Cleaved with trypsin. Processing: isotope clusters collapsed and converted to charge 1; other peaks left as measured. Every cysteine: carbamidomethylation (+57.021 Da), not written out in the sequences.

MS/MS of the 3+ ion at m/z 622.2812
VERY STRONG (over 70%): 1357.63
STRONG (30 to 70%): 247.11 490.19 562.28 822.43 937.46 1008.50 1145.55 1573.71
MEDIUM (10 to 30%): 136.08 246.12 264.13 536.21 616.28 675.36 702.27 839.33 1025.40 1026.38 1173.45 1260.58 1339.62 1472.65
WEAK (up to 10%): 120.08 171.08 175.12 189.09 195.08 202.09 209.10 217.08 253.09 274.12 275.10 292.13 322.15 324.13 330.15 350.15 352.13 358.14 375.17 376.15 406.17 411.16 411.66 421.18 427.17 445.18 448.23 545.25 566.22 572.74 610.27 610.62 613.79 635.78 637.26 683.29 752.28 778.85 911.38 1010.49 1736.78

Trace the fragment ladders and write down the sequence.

For precursor m/z 622.2812 and charge 3+: neutral mass 1863.822 Da.

Series: y; read from: C-terminus; start: water plus a proton (19.018):
y1 175.12: +156.10 = R
y3 448.23: +273.11 = a gap, perhaps C(+57.02) + L/I, or S + W
y4 562.28: +114.05 = N
y5 675.36: +113.08 = L/I
y6 822.43: +147.07 = F
y7 937.46: +115.03 = D
y8 1008.50: +71.04 = A
y9 1145.55: +137.05 = H
y10 1260.58: +115.03 = D
y11 1357.63: +97.05 = P
y12 1472.65: +115.02 = D
y13 1573.71: +101.06 = T
y14 1736.78: +163.07 = Y
What remains between the final y ion and the whole peptide (MH+)? 128.05 = Q

The steps fix QYTDPDHADFLN<gap 273.11>R, where a mass stands for residues that they leave open. Any L could be I.

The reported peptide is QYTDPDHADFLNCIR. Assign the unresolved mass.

273.11: C[Carbamidomethyl]I, 273.115 by calculation
Calculated mass 1863.821 Da; observed 1863.822 Da.

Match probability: 0.99
Peaks accounted for:
Imm-F	120.08
Imm-Y	136.08
y1	175.12
int. TD-CO	189.09
int. HA	209.10
int. TD	217.08
int. DH	253.09
a2	264.13
b2-H2O	274.12
b2-NH3	275.10
b2	292.13
int. DHA	324.13
int. PDH	350.15
b3-H2O	375.17
b3-NH3	376.15
int. PDHA	421.18
y3	448.23
b4-H2O	490.19
int. PDHAD	536.21
y4-NH3	545.25
y4	562.28
precursor-H2O+++	616.28
y5	675.36
b6-H2O	702.27
y13-NH3++	778.85
y6	822.43
b7-H2O	839.33
y7	937.46
y8	1008.50
b9-H2O	1025.40
b9-NH3	1026.38
y9	1145.55
b10-NH3	1173.45
y10	1260.58
y11-H2O	1339.62
y11	1357.63
y12	1472.65
y13	1573.71
y14	1736.78